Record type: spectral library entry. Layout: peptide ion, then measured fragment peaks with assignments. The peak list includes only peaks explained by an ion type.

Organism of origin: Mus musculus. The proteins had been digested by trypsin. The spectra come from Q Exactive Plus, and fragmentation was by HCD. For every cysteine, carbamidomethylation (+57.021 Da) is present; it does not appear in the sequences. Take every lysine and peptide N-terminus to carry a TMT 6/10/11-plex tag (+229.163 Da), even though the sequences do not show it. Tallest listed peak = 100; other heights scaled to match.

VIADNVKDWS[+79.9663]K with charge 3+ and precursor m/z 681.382
#1 230.170|42 "intact tag"
#2 301.244|7 "a1"
#3 329.238|10 "b1"
#4 376.275|21 "y1"
#5 442.321|6 "b2"
#6 445.297|4 "y2-H3PO4"
#7 599.880|4 "b7(2+)"
#8 628.388|12 "b4"
#9 631.377|11 "y3-H3PO4"
#10 648.388|13 "b8-H2O(2+)"
#11 648.722|100 "precursor-H3PO4(3+)"
#12 657.396|15 "b8(2+)"
#13 658.893|13 "y7-H3PO4(2+)"
#14 675.378|3 "precursor-H2O(3+)"
#15 746.400|4 "y4-H3PO4"
#16 808.458|6 "y10-H3PO4(2+)"
Assignment confidence: confident, 99%

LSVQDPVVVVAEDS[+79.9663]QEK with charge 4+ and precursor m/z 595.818
#1 101.071|13 "imm. Q"
#2 169.134|39 "int. PV-CO"
#3 171.113|14 "int. VA"
#4 171.149|25 "int. VV-CO"
#5 197.128|25 "int. PV"
#6 199.145|45 "int. VV"
#7 201.087|11 "int. AE"
#8 230.171|40 "intact tag"
#9 296.197|19 "int. PVV"
#10 343.255|12 "b1"
#11 376.276|100 "y1"
#12 409.218|16 "y5-H3PO4(2+)"
#13 430.287|32 "b2"
#14 505.320|38 "y2"
#15 509.261|17 "y7-H3PO4(2+)"
#16 529.357|39 "b3"
#17 657.411|17 "b4"
#18 772.441|95 "b5"
#19 817.428|23 "y5-H3PO4"
#20 946.466|24 "y6-H3PO4"
#21 1017.506|27 "y7-H3PO4"
Assignment confidence: confident, 99%

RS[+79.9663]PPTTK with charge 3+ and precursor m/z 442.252
#1 112.087|18 "imm. R-NH3"
#2 193.639|20 "b1(2+)"
#3 228.150|41 "b2-H3PO4(2+)"
#4 230.170|100 "intact tag"
#5 277.138|22 "b2(2+)"
#6 338.217|20 "y4(2+)"
#7 376.275|55 "y1"
#8 386.742|62 "y5(2+)"
#9 409.591|41 "precursor-H3PO4(3+)"
#10 436.250|15 "precursor-H2O(3+)"
#11 455.293|53 "b2-H3PO4"
#12 459.314|20 "y2-H2O"
#13 477.324|22 "y2"
#14 578.371|23 "y3"
#15 675.424|22 "y4"
#16 772.476|25 "y5"
Assignment confidence: confident, 99%

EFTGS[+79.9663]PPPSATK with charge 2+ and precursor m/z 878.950
#1 230.170|17 "intact tag"
#2 331.217|3 "a1"
#3 359.212|12 "b1"
#4 376.275|8 "y1"
#5 415.254|2 "y6(2+)"
#6 463.779|2 "y7(2+)"
#7 477.323|6 "y2"
#8 506.281|8 "b2"
#9 548.361|3 "y3"
#10 607.327|6 "b3"
#11 664.349|6 "b4"
#12 733.370|67 "b5-H3PO4"
#13 829.491|21 "y6"
#14 829.960|100 "precursor-H3PO4(2+)"
#15 869.943|3 "precursor-H2O(2+)"
#16 908.543|3 "y7-H2O"
#17 926.550|58 "y7"
#18 995.573|2 "y8-H3PO4"
#19 1052.599|2 "y9-H3PO4"
#20 1153.648|1 "y10-H3PO4"
#21 1300.715|2 "y11-H3PO4"
Assignment confidence: confident, 99%